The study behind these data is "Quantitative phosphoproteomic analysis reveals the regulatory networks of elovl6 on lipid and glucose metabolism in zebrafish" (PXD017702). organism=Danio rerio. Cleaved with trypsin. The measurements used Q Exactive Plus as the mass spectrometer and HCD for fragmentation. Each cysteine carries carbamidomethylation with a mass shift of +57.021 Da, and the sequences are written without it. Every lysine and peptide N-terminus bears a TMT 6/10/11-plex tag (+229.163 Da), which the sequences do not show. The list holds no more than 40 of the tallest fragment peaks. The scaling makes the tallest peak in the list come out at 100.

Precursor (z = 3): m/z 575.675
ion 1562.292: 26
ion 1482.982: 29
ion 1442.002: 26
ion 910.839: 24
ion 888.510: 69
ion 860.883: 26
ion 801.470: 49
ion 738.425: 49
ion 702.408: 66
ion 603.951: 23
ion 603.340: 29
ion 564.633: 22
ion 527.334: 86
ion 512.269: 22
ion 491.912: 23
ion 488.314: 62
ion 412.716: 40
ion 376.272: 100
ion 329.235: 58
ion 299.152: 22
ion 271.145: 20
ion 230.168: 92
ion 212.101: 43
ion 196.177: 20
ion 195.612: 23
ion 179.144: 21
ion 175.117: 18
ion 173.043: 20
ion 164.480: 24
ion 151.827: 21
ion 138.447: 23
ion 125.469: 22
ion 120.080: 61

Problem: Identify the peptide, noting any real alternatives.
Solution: VPTPNVSVVDLTVR
P(correct): 0.99
Alternatives: none found

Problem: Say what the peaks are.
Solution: y1 = 175.117, tag ion = 230.168, b1 = 329.235, y4 = 488.314, b3 = 527.334, y5 = 603.340, y6 = 702.408, b5 = 738.425, y7 = 801.470, y8 = 888.510

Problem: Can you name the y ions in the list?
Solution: y1, y4, y5, y6, y7 and y8.

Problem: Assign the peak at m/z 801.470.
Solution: Identity of m/z 801.470: y7 - the last 7 residues (VVDLTVR), charge 1+.

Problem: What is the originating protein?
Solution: Glyceraldehyde-3-phosphate dehydrogenase (gapdh, Q5XJ10), residues 233 to 246.